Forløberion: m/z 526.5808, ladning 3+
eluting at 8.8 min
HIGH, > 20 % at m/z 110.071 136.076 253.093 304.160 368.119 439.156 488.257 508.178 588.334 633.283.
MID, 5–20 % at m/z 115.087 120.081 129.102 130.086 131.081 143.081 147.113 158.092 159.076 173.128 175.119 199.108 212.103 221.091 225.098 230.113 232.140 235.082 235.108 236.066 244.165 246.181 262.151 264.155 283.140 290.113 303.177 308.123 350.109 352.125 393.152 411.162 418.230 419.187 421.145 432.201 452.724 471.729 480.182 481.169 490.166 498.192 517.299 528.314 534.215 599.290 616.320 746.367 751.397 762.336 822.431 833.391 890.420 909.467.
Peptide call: FFHQMAAEQGQAGR (0.99)
Matched intensity: 19%
Cleavages seen: 8 of 13
Source protein: Proline dehydrogenase 1, mitochondrial (Prodh, Q9WU79)
Protein positions: 256-269
Annotated peaks:
175.119  y1
232.140  y2
303.177  y3
488.257  y5
616.320  y6
432.201  b3
762.336  b6
833.391  b7
158.092  y1-NH3
599.290  y6-NH3
633.283  y12-H2O 2+
110.071  immonium H
120.081  immonium F

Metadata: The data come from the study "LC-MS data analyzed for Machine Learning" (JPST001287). The sample is from Mus musculus. Sample details: strain: C57BL/6; material: liver; health: healthy adult male; extract: tryptic and Lys-C peptides. Digestion was done with trypsin. Recorded on Q Exactive.